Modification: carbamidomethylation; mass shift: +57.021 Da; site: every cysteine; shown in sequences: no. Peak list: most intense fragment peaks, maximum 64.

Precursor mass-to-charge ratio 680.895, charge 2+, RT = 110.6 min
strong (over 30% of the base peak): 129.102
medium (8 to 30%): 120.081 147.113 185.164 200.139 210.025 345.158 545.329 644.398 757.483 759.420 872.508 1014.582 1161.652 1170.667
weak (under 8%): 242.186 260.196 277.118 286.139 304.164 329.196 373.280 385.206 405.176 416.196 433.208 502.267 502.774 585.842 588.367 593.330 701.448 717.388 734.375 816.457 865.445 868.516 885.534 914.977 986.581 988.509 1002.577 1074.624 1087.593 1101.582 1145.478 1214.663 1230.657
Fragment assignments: 147.113 [y1+ +K] | 260.196 [y2+ +I] | 373.280 [y3+ +L] | 545.329 [y5+ +GD] | 644.398 [y6+ +V] | 757.483 [y7+ +I] | 885.534 [y8+ +Q] | 1014.582 [y9+ +E] | 1161.652 [y10+ +F] | 200.139 [b2+ +AK] | 717.388 [b6+] | 816.457 [b7+ +V] | 988.509 [b9+ +GD] | 129.102 [y1-H2O+] | 242.186 [y2-H2O+] | 868.516 [y8-NH3+] | 329.196 [b3-H2O+] | 277.118 [internal FE] | 286.139 [internal GDL] | 385.206 [internal IVGD] | 405.176 [internal FEQ] | 120.081 [immonium F]
Top candidate: AKFEQIVGDLIK 0.99
Molecular formula: C63H105N15O18 | Monoisotopic mass: 1359.7762 Da | Cleavages seen: 9 of 11 | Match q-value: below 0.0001 | Species: Caenorhabditis elegans | Neutral mass: 1359.775 Da

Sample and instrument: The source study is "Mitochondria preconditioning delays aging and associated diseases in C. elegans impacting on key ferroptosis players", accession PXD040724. The biological source of the sample is Caenorhabditis elegans. Proteins were digested with trypsin. Data acquired on Q Exactive.